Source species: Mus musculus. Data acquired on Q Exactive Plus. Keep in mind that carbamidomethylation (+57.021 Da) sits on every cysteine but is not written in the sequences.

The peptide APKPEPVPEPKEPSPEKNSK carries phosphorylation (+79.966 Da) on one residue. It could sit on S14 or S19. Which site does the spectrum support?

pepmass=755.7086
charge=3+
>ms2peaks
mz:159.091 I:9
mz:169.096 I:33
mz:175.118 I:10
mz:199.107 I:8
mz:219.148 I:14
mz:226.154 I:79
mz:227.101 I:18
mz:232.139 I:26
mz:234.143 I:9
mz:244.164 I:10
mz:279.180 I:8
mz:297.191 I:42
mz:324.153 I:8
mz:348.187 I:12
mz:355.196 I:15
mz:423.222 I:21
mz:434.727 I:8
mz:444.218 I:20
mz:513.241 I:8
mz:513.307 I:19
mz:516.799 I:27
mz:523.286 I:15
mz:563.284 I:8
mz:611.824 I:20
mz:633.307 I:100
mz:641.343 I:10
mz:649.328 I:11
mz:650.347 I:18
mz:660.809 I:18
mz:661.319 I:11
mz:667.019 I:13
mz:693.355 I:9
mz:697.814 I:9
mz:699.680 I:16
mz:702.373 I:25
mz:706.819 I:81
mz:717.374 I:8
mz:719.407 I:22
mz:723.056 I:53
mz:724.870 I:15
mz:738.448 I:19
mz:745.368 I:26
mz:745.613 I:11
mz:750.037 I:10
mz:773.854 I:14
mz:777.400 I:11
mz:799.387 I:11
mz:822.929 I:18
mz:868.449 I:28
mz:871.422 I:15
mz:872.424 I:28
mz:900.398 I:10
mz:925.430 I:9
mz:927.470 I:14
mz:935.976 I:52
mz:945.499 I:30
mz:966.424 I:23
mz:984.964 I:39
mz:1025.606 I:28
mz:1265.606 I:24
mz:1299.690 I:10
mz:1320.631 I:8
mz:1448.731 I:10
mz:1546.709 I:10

The site is S14: APKPEPVPEPKEPS[+79.9663]PEKNSK. What is seen for y2 at 234.143 and y3 at 348.187 fits S14 and does not fit S19.

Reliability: secure
What each peak is: 169.096 [b2] | 199.107 [int. PE-28] | 226.154 [int. PK] | 227.101 [int. PE] | 234.143 [y2] | 279.180 [b3-18] | 297.191 [b3] | 324.153 [int. PEP] | 348.187 [y3] | 355.196 [int. KPE] | 423.222 [int. PEPV] | 434.727 [y8-98(2+)] | 523.286 [b5] | 611.824 [y11-98(2+)] | 641.343 [b12-18(2+)] | 650.347 [b12(2+)] | 660.809 [y11(2+)] | 661.319 [y11(2+)+i] | 699.680 [y18(3+)] | 702.373 [y6] | 719.407 [b7] | 724.870 [y13-98(2+)] | 750.037 [p-17(3+)] | 773.854 [y13(2+)] | 822.929 [y15-98(2+)] | 868.449 [y8-98] | 935.976 [y17-98(2+)] | 945.499 [b9] | 966.424 [y8] | 984.964 [y17(2+)] | 1299.690 [b12] | 1448.731 [y13-98] | 1546.709 [y13]